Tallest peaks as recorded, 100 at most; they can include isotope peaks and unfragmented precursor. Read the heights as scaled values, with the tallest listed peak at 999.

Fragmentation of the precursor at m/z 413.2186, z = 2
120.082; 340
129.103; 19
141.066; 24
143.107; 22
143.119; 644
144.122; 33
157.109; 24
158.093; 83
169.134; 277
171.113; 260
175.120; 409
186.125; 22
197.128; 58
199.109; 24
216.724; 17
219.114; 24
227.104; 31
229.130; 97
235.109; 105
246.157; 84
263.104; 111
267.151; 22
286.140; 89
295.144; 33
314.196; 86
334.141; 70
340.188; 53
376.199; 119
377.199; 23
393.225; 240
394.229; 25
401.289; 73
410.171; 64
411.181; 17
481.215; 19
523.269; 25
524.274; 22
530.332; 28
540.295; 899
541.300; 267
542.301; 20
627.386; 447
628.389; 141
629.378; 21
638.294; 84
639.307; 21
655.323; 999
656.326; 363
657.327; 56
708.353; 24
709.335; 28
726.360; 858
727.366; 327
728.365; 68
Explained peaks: 175.120 (y1 +R); 246.157 (y2 +A); 393.225 (y3 +F); 540.295 (y4 +F); 655.323 (y5 +D); 726.360 (y6 +A); 171.113 (b2 +VA); 286.140 (b3 +D); 157.109 (y1-H2O); 158.093 (y1-NH3); 229.130 (y2-NH3); 376.199 (y3-NH3); 523.269 (y4-NH3); 638.294 (y5-NH3); 708.353 (y6-H2O); 709.335 (y6-NH3); 143.119 (a2); 219.114 (internal FA); 235.109 (internal DF-CO); 263.104 (internal DF); 267.151 (internal FF-CO); 295.144 (internal FF); 334.141 (internal ADF); 410.171 (internal DFF); 120.082 (immonium F); 144.122 (a2 M+1); 377.199 (y3-NH3 M+1); 394.229 (y3 M+1); 541.300 (y4 M+1); 542.301 (y4 M+2); 656.326 (y5 M+1); 657.327 (y5 M+2); 727.366 (y6 M+1); 728.365 (y6 M+2)
Hits: {"VADFFAR": "near certain, 99%"}
Elemental formula: C39H56N10O10
Error: +5.5 ppm
Cleavages seen: 6 of 6
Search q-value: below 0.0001
Precursor neutral mass: 824.423 Da

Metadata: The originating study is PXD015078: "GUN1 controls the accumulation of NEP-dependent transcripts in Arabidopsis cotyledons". Taxonomy: Arabidopsis thaliana. Recorded for this sample: strain: Col-0; genotype: wild type; material: seedlings (cotyledons); treatment: lincomycin; time: 6 days after sowing; extract: soluble protein fraction. The proteins were cleaved with trypsin. Acquisition was done on Q Exactive.